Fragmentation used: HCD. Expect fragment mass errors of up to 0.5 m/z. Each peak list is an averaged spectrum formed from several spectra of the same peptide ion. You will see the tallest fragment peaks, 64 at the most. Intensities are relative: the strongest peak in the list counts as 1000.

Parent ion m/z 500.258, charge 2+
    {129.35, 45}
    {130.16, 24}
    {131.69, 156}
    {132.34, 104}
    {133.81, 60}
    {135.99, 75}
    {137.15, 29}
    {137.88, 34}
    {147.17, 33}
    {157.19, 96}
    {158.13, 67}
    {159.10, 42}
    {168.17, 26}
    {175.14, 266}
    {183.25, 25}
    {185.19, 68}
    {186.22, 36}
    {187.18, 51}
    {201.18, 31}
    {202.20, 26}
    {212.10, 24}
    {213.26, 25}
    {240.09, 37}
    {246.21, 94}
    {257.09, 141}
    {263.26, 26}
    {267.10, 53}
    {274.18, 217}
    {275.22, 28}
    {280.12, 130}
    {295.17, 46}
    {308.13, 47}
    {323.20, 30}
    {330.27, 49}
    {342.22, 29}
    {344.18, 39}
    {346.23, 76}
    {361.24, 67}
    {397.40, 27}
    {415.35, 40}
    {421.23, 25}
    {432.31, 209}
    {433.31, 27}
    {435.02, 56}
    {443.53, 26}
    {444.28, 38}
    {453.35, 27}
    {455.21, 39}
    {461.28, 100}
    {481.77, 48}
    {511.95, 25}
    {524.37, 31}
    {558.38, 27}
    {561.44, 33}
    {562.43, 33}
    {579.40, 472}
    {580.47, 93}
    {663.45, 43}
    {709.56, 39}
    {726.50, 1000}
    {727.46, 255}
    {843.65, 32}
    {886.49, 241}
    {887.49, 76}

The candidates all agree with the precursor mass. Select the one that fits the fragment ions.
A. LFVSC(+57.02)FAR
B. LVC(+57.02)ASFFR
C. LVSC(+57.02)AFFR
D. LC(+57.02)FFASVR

(D)
Matched b and y ions per candidate: 4 for A, 5 for B, 4 for C and 9 for D.

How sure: secure
Ions assigned: y1-H2O = 157.19 | y1 = 175.14 | a2 = 246.21 | b2 or y2 = 274.18 | y3 = 361.24 | y4-NH3 = 415.35 | b3 = 421.23 | y4 = 432.31 | y4 isotope = 433.31 | y5-H2O = 561.44 | y5 = 579.40 | y5 isotope = 580.47 | y6 = 726.50 | y6 isotope = 727.46 | y7 = 886.49 | y7 isotope = 887.49